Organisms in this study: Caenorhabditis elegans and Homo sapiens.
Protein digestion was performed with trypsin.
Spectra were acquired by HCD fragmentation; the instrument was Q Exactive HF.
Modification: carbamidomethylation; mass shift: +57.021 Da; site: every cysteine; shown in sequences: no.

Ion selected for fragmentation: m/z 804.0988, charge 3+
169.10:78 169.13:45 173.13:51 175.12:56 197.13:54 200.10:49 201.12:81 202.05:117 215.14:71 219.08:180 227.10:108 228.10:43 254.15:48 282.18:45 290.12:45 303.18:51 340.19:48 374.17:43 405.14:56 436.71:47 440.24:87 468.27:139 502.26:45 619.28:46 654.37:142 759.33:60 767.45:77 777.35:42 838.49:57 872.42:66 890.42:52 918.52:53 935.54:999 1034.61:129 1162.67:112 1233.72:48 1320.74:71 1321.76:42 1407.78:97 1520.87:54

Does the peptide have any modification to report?
Yes, it bears oxidation on M2.

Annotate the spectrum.
  175.12 y1 +R
  303.18 y3 +GA
  440.24 y4 +H
  654.37 y6 +TI
  767.45 y7 +I
  838.49 y8 +A
  935.54 y9 +P
  468.27 y9²⁺
  1034.61 y10 +V
  1162.67 y11 +Q
  1320.74 y13 +SA
  1407.78 y14 +S
  1520.87 y15 +L
  219.08 b2 +AM[+15.9949]
  290.12 b3 +A
  405.14 b4 +D
  619.28 b6 +TL
  777.35 b8 +AS
  890.42 b9 +I
  918.52 y9-NH3
  759.33 b8-H2O
  872.42 b9-H2O
  169.10 PA internal
  169.13 VP-CO internal
  173.13 SI-CO internal
  197.13 VP internal
  200.10 AQ internal
  201.12 SI internal
  215.14 TL internal
  282.18 PAI internal
  374.17 SSAQ internal

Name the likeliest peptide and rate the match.
AM[+15.9949]ADTLASILSSAQVPAITIHGAR
Match confidence: 0.99

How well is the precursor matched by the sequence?
The mass error is +2.5 ppm, as the calculated m/z is 804.0968.

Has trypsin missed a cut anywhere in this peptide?
No missed sites.